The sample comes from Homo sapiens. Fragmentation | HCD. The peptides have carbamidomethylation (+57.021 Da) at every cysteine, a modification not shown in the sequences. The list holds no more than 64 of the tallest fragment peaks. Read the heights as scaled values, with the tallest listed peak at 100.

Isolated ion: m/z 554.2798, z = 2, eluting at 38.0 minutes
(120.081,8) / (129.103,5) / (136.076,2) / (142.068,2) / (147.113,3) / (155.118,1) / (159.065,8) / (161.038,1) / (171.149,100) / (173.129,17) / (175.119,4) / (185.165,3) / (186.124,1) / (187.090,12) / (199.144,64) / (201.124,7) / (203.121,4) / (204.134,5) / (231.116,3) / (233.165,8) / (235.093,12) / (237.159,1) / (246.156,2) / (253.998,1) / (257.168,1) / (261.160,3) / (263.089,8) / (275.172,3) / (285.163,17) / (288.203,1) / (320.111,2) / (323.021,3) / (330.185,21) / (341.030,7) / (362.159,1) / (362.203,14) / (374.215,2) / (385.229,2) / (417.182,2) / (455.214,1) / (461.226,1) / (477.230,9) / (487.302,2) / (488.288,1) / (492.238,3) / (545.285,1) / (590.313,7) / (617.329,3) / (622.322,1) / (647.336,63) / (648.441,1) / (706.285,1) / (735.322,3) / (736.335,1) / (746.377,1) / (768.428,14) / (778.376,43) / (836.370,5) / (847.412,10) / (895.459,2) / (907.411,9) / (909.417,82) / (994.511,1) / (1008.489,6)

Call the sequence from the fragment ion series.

A neutral mass of 1106.545 Da follows from the precursor at m/z 554.2798 with charge 2+.

y series, reading in from the C-terminus, initial value water plus a proton (19.018):
y1 147.113: +128.095 = K
y2 204.134: +57.021 = G
y3 275.172: +71.038 = A
y4 362.203: +87.031 = S
y5 477.230: +115.027 = D
y6 590.313: +113.083 = L/I
y7 647.336: +57.023 = G
y8 778.376: +131.040 = M
y9 909.417: +131.041 = M
y10 1008.489: +99.072 = V
Difference between MH+ and the last y ion: 99.06 = V

b series | from N-terminus | start H+ (1.007):
b2 199.144: +198.137 = maybe V + V
b3 330.185: +131.041 = M
b4 461.226: +131.041 = M

Answer: the peptide is VVMMGLDSAGK, with calculated mass 1106.546 Da. Note that the steps do not separate L from I.

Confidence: 0.99
What each peak is: 129.103: y1-H2O, 147.113: y1, 171.149: a2, 186.124: y2-H2O, 199.144: b2, 203.121: int VM-CO, 204.134: y2, 231.116: int VM, 235.093: int MM-CO, 263.089: int MM, 275.172: y3, 320.111: int MMG, 330.185: b3, 362.159: int VMM, 362.203: y4, 417.182: int MGLD, 455.214: y9^2, 461.226: b4, 477.230: y5, 590.313: y6, 647.336: y7, 778.376: y8, 909.417: y9, 1008.489: y10